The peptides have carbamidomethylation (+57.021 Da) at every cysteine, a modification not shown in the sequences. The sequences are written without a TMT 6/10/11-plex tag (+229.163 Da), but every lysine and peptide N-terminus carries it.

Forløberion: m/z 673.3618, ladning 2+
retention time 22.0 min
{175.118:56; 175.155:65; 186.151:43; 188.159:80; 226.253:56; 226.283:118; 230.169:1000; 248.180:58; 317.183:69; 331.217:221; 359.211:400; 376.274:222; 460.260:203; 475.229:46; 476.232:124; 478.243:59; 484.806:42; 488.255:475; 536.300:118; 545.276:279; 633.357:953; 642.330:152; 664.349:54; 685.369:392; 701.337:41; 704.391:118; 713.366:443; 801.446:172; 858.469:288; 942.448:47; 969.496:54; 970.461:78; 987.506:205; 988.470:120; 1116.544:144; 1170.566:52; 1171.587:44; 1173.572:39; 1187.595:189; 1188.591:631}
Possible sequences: {"EEGPAPCK": 0.99}
Molecular formula: C52[13C]8H98N12[15N]2O18S; Calculated mass: 1344.7113 Da; Precursor mass error: -1.7 ppm; Matched intensity: 72%; Bond coverage: 7 of 7; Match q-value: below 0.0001; From protein: Ribosomal oxygenase 2 (RIOX2, Q8IUF8); Taxon: Homo sapiens; Stretches of unproven order: none
Peak labels:
{175.118:56 ?; 175.155:65 ?; 186.151:43 ?; 188.159:80 ?; 226.253:56 ?; 226.283:118 ?; 230.169:1000 tag ion; 248.180:58 ?; 317.183:69 ?; 331.217:221 a1; 359.211:400 b1; 376.274:222 y1; 460.260:203 a2; 475.229:46 ?; 476.232:124 ?; 478.243:59 ?; 484.806:42 ?; 488.255:475 b2; 536.300:118 y2; 545.276:279 b3; 633.357:953 y3; 642.330:152 b4; 664.349:54 p-H2O^2; 685.369:392 a5; 701.337:41 ?; 704.391:118 y4; 713.366:443 b5; 801.446:172 y5; 858.469:288 y6; 942.448:47 ?; 969.496:54 y7-H2O; 970.461:78 ?; 987.506:205 y7; 988.470:120 ?; 1116.544:144 ?; 1170.566:52 ?; 1171.587:44 ?; 1173.572:39 ?; 1187.595:189 ?; 1188.591:631 ?}

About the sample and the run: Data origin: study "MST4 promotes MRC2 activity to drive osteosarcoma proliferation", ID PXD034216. Sample source (organism): Homo sapiens. Cleaved with trypsin. Recorded with HCD fragmentation (instrument: Orbitrap Fusion).